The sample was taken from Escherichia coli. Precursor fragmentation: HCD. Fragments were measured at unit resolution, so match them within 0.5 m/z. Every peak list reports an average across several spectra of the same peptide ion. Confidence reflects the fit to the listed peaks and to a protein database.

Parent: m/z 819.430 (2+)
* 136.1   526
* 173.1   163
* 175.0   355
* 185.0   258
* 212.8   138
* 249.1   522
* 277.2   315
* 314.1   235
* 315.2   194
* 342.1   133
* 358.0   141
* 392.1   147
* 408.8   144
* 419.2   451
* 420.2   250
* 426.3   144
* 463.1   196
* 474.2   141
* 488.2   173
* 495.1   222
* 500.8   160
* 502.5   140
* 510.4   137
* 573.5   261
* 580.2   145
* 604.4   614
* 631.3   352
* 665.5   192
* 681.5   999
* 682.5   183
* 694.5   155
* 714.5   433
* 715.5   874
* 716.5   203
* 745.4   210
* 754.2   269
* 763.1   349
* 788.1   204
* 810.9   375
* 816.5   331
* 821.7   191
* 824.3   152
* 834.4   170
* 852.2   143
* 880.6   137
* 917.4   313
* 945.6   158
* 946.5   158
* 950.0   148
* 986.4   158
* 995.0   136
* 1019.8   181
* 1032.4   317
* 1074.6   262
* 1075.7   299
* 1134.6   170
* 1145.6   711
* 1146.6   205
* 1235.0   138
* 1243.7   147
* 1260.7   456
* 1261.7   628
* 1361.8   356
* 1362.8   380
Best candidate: IYTN[+0.9840]AEELVGKPFR
Reliability: almost certain
Molecular formula: C75H116N18O23
Calculated mass: 1636.8461 Da
Matched intensity: 47%
Bonds covered: 10 of 13
From protein: Outer membrane lipoprotein RcsF (rcsF, P69411)
Position in protein: 51-64
Stretches of unproven order: L8-V9, G10-K11, P12-F13
Marked peaks: y1 = 175.0, y3 = 419.2, y5 = 604.4, y7 = 816.5, y7²⁺ = 408.8, y8 = 945.6, y9 = 1074.6, y10 = 1145.6, y10²⁺ = 573.5, y11 = 1260.7, y12 = 1361.8, y12²⁺ = 681.5, y13²⁺ = 763.1, b2 = 277.2, y11-NH3 = 1243.7, b8-H2O = 917.4, a2 = 249.1, parent-H2O²⁺ = 810.9, Imm-Y = 136.1, y10 13C = 1146.6, y12 13C = 1362.8